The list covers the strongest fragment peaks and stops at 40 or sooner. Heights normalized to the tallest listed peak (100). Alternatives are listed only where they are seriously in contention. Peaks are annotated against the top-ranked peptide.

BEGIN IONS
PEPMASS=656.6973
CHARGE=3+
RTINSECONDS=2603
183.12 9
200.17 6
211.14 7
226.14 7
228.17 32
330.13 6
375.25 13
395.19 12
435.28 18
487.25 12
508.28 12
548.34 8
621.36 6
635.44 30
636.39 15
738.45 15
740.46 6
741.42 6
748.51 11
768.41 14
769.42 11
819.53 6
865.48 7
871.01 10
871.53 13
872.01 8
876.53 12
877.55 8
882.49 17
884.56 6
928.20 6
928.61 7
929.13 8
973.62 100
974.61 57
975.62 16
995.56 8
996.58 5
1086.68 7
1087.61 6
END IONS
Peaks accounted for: 435.28 y3 +PYR; 548.34 y4 +L; 635.44 y5 +S; 748.51 y6 +I; 819.53 y7 +A; 876.53 y8 +G; 973.62 y9 +P; 487.25 y9^2; 1086.68 y10 +I; 871.01 y15^2; 928.20 y16^2 +N; 228.17 b2 +LN; 375.25 b3 +F; 882.49 b7; 995.56 b8 +I; 211.14 b2-NH3; 865.48 b7-NH3; 200.17 a2; 636.39 y5+i; 877.55 y8+i; 974.61 y9+i; 996.58 b8+i
Match: LNFLEQHIPGAISLPYR 0.99
Mods: none; Elemental formula: C92H142N24O24; Monoisotopic mass: 1967.0629 Da; Error: +3.6 ppm; Intensity explained: 71%; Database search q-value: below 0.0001; Organism: Nitrosopumilus maritimus; Precursor neutral mass: 1967.070 Da; Stretches of unproven order: L4-H7, P15-R17

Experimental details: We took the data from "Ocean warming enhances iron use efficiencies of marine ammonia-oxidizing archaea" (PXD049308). Sample organism: Nitrosopumilus maritimus SCM1. Recorded for this sample: strain: SCM1; material: whole cells; medium: trace metal clean medium with 1 mM ammonia. The enzyme used for digestion was trypsin. Data were collected on Orbitrap Fusion. Low-resolution MS/MS; allow 0.5 m/z on fragment masses.